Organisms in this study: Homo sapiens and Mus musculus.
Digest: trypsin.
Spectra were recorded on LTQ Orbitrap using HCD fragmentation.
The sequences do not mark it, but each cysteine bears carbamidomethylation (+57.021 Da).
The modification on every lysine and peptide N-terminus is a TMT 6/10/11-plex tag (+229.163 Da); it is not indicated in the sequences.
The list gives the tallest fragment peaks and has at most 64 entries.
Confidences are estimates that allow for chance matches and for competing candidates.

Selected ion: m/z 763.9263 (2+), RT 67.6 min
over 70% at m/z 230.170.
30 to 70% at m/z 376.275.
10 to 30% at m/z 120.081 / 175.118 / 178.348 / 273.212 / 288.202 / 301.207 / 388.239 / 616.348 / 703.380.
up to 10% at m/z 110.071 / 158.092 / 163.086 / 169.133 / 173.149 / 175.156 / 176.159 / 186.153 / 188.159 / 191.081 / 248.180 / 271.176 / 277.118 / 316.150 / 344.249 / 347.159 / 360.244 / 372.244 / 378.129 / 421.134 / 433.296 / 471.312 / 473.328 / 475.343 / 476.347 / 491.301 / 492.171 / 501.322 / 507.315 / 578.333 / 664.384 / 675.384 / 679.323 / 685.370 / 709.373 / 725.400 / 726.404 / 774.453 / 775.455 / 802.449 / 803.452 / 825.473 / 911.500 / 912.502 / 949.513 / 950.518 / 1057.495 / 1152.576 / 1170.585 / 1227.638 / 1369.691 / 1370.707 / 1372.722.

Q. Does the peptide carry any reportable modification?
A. The answer is no.

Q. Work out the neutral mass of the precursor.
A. 1525.838 Da, where the mass equals 2 times (m/z − 1.00728).

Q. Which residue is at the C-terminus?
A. That is lysine (K).

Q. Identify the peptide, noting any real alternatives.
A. ASLDSVFSDK (confident)

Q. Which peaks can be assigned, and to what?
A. immonium F at 120.081, intact tag at 230.170, a1 at 273.212, b1 at 301.207, SLD internal at 316.150, a2 at 360.244, y1 at 376.275, b2 at 388.239, a3 at 473.328, y2 at 491.301, b3 at 501.322, y3 at 578.333, b4 at 616.348, a5 at 675.384, b5-H2O at 685.370, b5 at 703.380, y4 at 725.400, a6 at 774.453, b6 at 802.449, y6 at 911.500, b7 at 949.513

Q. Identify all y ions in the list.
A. y1, y2, y3, y4 and y6.

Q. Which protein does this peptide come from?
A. Lysine-specific demethylase RSBN1L (RSBN1L, Q6PCB5, Homo sapiens), residues 733 to 742.

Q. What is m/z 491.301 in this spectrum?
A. m/z 491.301 is assigned as y2, that is, the last 2 residues (DK), charge 1+.